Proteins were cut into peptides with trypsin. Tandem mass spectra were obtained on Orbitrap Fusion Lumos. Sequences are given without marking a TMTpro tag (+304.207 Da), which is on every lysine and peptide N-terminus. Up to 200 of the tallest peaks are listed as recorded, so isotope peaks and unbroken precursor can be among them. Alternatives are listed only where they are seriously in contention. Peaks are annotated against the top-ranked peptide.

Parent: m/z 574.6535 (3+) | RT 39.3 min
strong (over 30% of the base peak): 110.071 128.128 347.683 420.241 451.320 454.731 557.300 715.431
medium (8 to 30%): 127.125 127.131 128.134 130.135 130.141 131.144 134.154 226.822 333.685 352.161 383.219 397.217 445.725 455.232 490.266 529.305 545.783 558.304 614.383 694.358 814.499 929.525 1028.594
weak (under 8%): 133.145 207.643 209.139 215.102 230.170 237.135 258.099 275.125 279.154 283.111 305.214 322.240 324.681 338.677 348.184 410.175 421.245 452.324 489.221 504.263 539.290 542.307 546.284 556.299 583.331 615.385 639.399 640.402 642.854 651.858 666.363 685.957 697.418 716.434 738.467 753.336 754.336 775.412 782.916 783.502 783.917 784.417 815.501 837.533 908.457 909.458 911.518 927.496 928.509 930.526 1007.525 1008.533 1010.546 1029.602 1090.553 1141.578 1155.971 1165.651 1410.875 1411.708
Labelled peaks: y1 = 451.320 | y2 = 614.383 | y3 = 715.431 | y4 = 814.499 | y5 = 929.525 | y6 = 1028.594 | y7 = 1165.651 | y7²⁺ = 583.331 | y8²⁺ = 651.858 | b1 = 420.241 | b2 = 557.300 | b2²⁺ = 279.154 | b3 = 694.358 | b3²⁺ = 347.683 | b4²⁺ = 397.217 | b5 = 908.457 | b5²⁺ = 454.731 | b6 = 1007.525 | b6²⁺ = 504.263 | y3-H2O = 697.418 | y5-H2O = 911.518 | y8-H2O²⁺ = 642.854 | b2-H2O = 539.290 | b3-H2O²⁺ = 338.677 | b4-H2O = 775.412 | b5-H2O²⁺ = 445.725 | b7-H2O = 1090.553 | b7-H2O²⁺ = 545.783 | a2 = 529.305 | a3 = 666.363 | internal HV-CO = 209.139 | internal VD = 215.102 | internal HV = 237.135 | internal HH = 275.125 | internal HVD = 352.161 | internal HHVD = 489.221 | H immonium = 110.071 | intact tag = 305.214 | tag reporter = 127.125 | tag reporter = 127.131 | tag reporter = 128.128 | tag reporter = 128.134 | tag reporter = 130.135 | tag reporter = 130.141 | tag reporter = 131.144 | tag reporter = 133.145 | tag reporter = 134.154 | b3²⁺+i = 348.184 | b1+i = 421.245 | y1+i = 452.324 | b5²⁺+i = 455.232 | b7-H2O²⁺+i = 546.284 | b2+i = 558.304 | y2+i = 615.385 | y3+i = 716.434 | y4+i = 815.501 | b5+i = 909.458 | y5+i = 930.526 | b6+i = 1008.533 | y6+i = 1029.602
Assignment: DHHVDVTYK
ID confidence: 0.99
Not ruled out: none found
Molecular formula: C65[13C]14H122N16[15N]4O22
Calculated mass: 1720.9394 Da
Error: -0.4 ppm
Cleavages seen: 8 of 8
Measured neutral mass: 1720.939 Da
Order not shown by the fragments: none